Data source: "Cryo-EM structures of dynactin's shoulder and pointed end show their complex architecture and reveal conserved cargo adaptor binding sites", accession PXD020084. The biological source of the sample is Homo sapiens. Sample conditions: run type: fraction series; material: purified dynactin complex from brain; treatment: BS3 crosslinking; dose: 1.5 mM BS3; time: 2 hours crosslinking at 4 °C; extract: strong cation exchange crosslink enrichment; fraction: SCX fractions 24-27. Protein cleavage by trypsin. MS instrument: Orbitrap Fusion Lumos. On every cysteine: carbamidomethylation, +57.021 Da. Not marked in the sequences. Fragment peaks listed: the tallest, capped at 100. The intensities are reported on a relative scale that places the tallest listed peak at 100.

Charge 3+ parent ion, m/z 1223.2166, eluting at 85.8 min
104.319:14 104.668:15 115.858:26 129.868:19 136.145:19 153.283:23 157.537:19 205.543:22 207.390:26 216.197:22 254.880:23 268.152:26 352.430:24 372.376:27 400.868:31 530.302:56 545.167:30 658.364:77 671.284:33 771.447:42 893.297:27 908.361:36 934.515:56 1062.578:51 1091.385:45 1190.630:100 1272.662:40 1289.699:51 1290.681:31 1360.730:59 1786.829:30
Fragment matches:
- y4, 530.302
- y5, 658.364
- y6, 771.447
- y7, 934.515
- y8, 1062.578
- y9, 1190.630
- y10, 1289.699
- y11, 1360.730
- y10-NH3, 1272.662
- b7-NH3, 908.361
Call: AQDFYNWPDESFDEM[Oxidation]DSTLAVQQYIQQNIR (90%)
PTMs: oxidation on M15
Elemental formula: C161H231N41O56S
Monoisotopic mass: 3666.6209 Da
Error: +1.9 ppm
Intensity explained: 52%
Bond coverage: 8 of 29
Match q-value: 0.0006
Protein match: MOB-like protein phocein (MOB4, Q9Y3A3)
Location: 19-48
Neutral mass: 3666.628 Da
Residues whose order the peaks leave open: A1-L19, Q27-R30